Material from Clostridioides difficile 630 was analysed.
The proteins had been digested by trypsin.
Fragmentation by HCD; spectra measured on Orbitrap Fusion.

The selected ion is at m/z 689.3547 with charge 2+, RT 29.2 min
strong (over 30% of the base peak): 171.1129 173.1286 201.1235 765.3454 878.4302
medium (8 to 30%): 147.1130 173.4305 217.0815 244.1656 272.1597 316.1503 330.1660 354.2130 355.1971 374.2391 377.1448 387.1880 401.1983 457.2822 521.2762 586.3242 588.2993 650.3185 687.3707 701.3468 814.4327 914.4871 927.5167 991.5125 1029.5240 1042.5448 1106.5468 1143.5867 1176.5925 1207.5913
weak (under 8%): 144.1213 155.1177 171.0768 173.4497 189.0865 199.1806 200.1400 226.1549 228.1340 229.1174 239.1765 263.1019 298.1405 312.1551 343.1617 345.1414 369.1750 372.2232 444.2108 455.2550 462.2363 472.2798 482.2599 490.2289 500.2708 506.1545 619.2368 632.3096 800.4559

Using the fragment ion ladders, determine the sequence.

Neutral precursor mass: 1376.695 Da, from m/z 689.3547 at charge 2+.

y ions: C-terminus first, starting mass water plus a proton (19.018):
y1 147.1130: +128.0952 = K
y3 374.2391: +227.1261 = a mass that would fit A + R, or L/I + N, or Q + V
y4 521.2762: +147.0371 = M(+15.99)
y5 650.3185: +129.0423 = E
y6 765.3454: +115.0269 = D
y7 878.4302: +113.0848 = L/I
y8 991.5125: +113.0823 = L/I
y9 1106.5468: +115.0343 = D
y10 1207.5913: +101.0445 = T
How far from the last y ion to MH+? 170.11 = a mass that would fit A + V, or G + L/I

The b ladder begins at 1.007 (a proton) and is read from the N-terminus:
b2 171.1129: +170.1056 = a mass that would fit A + V, or G + L/I
b3 272.1597: +101.0468 = T
b4 387.1880: +115.0283 = D
b5 500.2708: +113.0828 = L/I

So far the sequence reads (170.1056 Da)TDLLDEM(+15.99)(227.1261 Da)K, with masses in place of the unread parts. Any L could be I.

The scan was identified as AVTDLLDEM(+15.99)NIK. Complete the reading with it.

AV weighs 170.106, for the gap of 170.1056.
NI weighs 227.127, for the gap of 227.1261.
Whole peptide: calculated 1376.686 Da, measured 1376.695.

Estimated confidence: probable
Identified fragments:
- y1, 147.1130
- b2, 171.1129
- a3, 244.1656
- b3, 272.1597
- VTD-18 internal, 298.1405
- TDL-18 internal, 312.1551
- VTD internal, 316.1503
- TDL internal, 330.1660
- b4-18, 369.1750
- y3, 374.2391
- b4, 387.1880
- a5, 472.2798
- b5-18, 482.2599
- b5, 500.2708
- DEM(+15.99)N internal, 506.1545
- y4, 521.2762
- y5-64, 586.3242
- y5-18, 632.3096
- y5, 650.3185
- y6-64, 701.3468
- y6, 765.3454
- y7-64, 814.4327
- y7, 878.4302
- y8-64, 927.5167
- y8, 991.5125
- y9-64, 1042.5448
- y9, 1106.5468
- y10-64, 1143.5867
- y10, 1207.5913
Another precursor seems to contribute: TVFDNLVSEQPK (2+), giving b2 201.1235, y3 372.2232, y5 588.2993, y6 687.3707, y7 800.4559, y9 1029.5240, y10 1176.5925